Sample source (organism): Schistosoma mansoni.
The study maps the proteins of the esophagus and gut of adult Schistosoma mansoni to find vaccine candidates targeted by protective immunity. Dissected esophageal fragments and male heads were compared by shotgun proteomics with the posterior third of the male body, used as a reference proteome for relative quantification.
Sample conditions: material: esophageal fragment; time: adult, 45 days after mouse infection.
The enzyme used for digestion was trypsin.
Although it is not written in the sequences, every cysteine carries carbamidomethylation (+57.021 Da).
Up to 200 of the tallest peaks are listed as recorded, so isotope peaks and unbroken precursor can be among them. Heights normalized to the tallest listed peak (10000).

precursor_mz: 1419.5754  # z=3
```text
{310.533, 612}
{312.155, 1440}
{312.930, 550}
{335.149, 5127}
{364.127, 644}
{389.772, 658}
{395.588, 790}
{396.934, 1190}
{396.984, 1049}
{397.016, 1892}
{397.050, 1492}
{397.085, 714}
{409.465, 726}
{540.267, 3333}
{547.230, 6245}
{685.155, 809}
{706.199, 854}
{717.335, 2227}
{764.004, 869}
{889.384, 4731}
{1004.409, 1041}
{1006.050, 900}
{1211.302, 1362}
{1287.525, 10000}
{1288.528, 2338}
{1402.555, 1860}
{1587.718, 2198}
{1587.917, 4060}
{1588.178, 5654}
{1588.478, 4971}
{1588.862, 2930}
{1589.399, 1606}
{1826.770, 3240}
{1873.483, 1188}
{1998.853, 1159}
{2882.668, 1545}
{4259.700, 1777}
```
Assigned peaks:
335.149: y2+
547.230: y4+
717.335: y6+
889.384: y8+
1004.409: y9+
1287.525: y12+
1402.555: y13+
312.155: internal PDV
540.267: internal PDVLD
1288.528: y12+ isotope
Ranked matches:
1. TQDSDM(ox)DGLLNHVDEDDDNDGIPDVLDPDAN(deam)GDGIPDCR: weak, 55%
2. none of these: weak, 45%